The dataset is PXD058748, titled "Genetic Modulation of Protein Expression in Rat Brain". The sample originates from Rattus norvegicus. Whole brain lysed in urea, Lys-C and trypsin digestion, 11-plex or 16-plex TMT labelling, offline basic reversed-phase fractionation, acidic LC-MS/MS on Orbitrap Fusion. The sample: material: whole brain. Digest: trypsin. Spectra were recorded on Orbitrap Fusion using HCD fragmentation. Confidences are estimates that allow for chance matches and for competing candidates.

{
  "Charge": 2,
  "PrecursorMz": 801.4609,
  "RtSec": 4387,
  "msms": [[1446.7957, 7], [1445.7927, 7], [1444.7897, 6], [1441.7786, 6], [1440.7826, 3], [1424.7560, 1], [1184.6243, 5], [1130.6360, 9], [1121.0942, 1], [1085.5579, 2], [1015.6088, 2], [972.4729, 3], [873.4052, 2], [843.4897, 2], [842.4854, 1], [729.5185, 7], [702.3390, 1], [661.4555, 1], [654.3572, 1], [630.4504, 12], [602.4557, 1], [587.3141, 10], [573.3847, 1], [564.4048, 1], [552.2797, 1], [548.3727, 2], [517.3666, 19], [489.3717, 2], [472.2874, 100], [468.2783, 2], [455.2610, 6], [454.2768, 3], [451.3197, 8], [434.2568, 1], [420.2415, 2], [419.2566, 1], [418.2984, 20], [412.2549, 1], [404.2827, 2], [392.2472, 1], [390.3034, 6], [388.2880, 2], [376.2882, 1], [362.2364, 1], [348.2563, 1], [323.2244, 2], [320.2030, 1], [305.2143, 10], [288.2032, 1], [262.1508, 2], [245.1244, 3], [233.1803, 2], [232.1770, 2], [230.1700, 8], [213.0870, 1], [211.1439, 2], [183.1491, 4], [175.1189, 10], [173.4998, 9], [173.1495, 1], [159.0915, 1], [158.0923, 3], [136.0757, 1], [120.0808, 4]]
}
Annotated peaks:
y1 +R 175.1189
y2 +S 262.1508
y4 +PL 472.2874
y5 +D 587.3141
y6 +D 702.3390
y8 +NG 873.4052
y9 +V 972.4729
y10 +I 1085.5579
y11 +V 1184.6243
b1 +(tmtpro)-L 418.2984
b2 +V 517.3666
b3 +I 630.4504
b4 +V 729.5185
b7 +NGD 1015.6088
b8 +D 1130.6360
y1-NH3 158.0923
y2-NH3 245.1244
y4-H2O 454.2768
y4-NH3 455.2610
a1 390.3034
a2 489.3717
a3 602.4557
int. PL-CO 183.1491
int. PL 211.1439
int. DP 213.0870
tag ion 305.2143
Candidate: (tmtpro)-LVIVNGDDPLSR
Estimated confidence: very strong
PTMs: a TMTpro tag on the N-terminus
Theoretical neutral mass: 1600.9109 Da
Share of listed intensity explained: 71%
Backbone bonds with an ion: 9 of 11
From protein: DNA-directed RNA polymerase subunit (Polr2a, D4A5A6)
Organism: Rattus norvegicus
Neutral mass: 1600.907 Da